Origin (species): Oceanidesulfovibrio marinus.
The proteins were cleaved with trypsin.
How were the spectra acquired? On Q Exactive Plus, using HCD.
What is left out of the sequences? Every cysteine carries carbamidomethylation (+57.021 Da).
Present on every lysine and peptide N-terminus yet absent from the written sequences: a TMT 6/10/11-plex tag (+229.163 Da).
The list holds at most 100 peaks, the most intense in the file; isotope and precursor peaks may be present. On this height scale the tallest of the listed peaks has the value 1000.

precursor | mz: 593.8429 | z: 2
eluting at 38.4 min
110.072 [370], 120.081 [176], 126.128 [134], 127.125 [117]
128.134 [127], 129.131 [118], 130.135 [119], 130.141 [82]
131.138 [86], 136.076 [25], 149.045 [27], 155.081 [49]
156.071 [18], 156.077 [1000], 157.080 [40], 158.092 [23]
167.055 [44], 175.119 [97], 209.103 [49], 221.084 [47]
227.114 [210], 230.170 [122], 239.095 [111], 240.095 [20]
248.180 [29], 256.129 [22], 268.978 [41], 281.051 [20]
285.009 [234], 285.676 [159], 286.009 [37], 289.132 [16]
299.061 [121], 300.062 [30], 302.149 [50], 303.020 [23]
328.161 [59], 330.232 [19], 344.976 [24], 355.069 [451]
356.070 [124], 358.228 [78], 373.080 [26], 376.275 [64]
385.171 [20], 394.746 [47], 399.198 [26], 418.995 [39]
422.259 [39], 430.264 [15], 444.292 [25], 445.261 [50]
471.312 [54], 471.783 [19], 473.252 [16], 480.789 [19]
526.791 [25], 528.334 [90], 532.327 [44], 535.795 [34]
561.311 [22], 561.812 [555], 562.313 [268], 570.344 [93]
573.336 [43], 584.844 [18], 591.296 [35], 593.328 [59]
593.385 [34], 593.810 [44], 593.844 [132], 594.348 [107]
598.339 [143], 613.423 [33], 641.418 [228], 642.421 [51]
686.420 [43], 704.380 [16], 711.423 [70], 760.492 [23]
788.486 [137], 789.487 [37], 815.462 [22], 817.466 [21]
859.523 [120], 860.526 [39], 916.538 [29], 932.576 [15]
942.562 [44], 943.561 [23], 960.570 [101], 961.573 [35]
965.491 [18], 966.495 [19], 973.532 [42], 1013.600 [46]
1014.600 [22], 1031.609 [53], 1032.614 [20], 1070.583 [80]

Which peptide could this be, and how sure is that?
QLGLFATAH (firm, 99%)

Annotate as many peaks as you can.
156.08 → y1
227.11 → y2
328.16 → y3
399.20 → y4
358.23 → b1
471.31 → b2
528.33 → b3
641.42 → b4
788.49 → b5
859.52 → b6
960.57 → b7
1031.61 → b8
209.10 → y2-H2O
942.56 → b7-H2O
1013.60 → b8-H2O
330.23 → a1
613.42 → a4
760.49 → a5
932.58 → a7
593.84 → precursor++
110.07 → imm. H
120.08 → imm. F
230.17 → whole tag
126.13 → reporter ion
127.13 → reporter ion
128.13 → reporter ion
129.13 → reporter ion
130.14 → reporter ion
130.14 → reporter ion
131.14 → reporter ion
157.08 → y1 isotope
594.35 → precursor++ isotope
642.42 → b4 isotope
789.49 → b5 isotope
860.53 → b6 isotope
943.56 → b7-H2O isotope
961.57 → b7 isotope
1014.60 → b8-H2O isotope
1032.61 → b8 isotope

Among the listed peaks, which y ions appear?
y1, y2, y3 and y4.

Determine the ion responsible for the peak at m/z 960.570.
Peak at m/z 960.570, assigned b7: the first 7 residues (QLGLFAT), charge 1+.